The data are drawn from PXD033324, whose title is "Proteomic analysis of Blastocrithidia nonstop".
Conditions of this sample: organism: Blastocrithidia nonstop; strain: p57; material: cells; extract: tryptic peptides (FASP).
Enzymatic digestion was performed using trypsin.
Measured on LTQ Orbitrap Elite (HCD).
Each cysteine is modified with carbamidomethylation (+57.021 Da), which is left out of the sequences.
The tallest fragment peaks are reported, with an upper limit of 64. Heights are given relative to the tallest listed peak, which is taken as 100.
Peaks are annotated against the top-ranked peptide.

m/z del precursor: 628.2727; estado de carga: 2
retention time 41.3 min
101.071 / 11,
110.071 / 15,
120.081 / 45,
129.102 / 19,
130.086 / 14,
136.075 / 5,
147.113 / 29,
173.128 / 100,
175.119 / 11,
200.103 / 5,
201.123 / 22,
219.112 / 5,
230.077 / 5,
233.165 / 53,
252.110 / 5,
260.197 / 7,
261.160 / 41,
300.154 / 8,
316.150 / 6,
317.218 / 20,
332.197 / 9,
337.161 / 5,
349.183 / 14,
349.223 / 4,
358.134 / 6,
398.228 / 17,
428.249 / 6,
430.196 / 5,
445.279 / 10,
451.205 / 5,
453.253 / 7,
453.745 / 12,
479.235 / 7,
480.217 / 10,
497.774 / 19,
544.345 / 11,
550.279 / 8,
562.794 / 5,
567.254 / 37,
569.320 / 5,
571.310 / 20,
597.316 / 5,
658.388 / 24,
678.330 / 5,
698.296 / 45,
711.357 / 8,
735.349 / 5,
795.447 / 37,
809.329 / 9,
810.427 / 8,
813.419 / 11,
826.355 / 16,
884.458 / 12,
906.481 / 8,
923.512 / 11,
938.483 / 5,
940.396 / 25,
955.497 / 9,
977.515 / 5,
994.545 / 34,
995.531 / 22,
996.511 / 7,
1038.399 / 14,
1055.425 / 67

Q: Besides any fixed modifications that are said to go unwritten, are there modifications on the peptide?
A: Yes, the peptide carries deamidation on N3.

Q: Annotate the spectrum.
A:
175.119 y(1)+
349.183 y(3)+
567.254 y(5)+
698.296 y(6)+
826.355 y(7)+
940.396 y(8)+
1055.425 y(9)+
201.123 b(2)+
316.150 b(3)+
430.196 b(4)+
809.329 y(7)-NH3+
1038.399 y(9)-NH3+
173.128 a(2)+
358.134 int(N[+0.9840]NQ)
101.071 Q immonium

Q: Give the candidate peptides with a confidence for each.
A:
1. SIN[+0.9840]NQMSMSSR: 99%

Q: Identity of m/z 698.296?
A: m/z 698.296 corresponds to y(6)+, i.e. the last 6 residues (MSMSSR), charge 1+.